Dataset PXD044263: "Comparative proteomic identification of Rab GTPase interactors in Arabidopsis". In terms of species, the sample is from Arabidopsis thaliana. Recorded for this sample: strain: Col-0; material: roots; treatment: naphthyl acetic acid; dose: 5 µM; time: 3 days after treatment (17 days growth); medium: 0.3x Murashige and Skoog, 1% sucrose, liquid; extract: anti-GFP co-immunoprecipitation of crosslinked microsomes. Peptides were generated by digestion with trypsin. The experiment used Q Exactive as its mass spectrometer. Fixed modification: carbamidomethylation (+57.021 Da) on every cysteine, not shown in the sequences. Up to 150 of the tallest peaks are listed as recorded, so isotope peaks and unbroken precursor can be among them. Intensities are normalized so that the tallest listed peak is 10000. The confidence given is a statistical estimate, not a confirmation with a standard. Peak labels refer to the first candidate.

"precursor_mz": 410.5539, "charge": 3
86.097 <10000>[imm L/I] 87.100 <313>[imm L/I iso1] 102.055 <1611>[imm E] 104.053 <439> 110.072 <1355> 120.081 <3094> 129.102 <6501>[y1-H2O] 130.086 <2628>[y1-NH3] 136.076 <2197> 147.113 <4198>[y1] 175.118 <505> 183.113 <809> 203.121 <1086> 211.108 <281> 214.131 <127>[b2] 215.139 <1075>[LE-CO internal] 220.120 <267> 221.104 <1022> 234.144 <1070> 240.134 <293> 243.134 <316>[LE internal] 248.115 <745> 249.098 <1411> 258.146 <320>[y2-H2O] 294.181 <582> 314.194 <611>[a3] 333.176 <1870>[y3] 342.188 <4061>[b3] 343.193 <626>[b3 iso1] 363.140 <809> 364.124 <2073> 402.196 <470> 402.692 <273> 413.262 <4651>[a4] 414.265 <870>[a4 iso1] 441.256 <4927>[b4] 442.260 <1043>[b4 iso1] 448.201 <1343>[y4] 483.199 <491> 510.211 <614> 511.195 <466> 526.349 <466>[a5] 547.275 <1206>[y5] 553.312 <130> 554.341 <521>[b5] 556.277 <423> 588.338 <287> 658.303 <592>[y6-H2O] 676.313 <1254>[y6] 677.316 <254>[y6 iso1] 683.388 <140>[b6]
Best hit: RGQVLEVDGEK (99%)
Calculated mass: 1228.6412 Da; Precursor error: -1.1 ppm